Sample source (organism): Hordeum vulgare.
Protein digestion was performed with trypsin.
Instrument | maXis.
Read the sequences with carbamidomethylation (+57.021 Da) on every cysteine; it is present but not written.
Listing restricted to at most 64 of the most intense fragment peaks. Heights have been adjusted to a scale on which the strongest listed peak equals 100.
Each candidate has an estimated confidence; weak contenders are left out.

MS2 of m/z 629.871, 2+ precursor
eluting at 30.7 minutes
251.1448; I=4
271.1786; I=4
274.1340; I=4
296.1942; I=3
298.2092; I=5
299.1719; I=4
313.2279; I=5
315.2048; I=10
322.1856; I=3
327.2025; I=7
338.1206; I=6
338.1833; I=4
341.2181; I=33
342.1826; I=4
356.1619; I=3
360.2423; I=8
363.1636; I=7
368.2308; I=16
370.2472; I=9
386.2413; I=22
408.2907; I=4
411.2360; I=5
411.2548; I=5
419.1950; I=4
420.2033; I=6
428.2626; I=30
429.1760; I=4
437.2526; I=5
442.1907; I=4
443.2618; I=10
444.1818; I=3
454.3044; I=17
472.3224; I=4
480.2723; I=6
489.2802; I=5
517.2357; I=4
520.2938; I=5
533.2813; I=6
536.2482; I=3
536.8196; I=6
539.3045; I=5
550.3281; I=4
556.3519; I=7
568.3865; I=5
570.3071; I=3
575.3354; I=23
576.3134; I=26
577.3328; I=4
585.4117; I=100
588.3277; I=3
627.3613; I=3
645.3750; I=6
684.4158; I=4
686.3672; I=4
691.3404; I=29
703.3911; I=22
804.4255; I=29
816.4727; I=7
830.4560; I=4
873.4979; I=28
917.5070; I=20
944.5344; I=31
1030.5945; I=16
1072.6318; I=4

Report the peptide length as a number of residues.
Its length is 12 residues.

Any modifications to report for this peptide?
No reportable modification.

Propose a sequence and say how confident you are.
  SVKAGLQFPVGR (firm, 99%)

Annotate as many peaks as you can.
y4 428.2626; y5 575.3354; y6 703.3911; y7 816.4727; y8 873.4979; y8^2+ 437.2526; y9 944.5344; y10 1072.6318; y10^2+ 536.8196; b3 315.2048; b4 386.2413; b5 443.2618; b6 556.3519; y4-NH3 411.2360; y6-NH3 686.3672; b4-H2O 368.2308; int(GLQ) 299.1719; int(KAGL) 370.2472

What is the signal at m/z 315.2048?
The signal at m/z 315.2048 is annotated b3: the first 3 residues (SVK), charge 1+.

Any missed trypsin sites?
1, located after K3.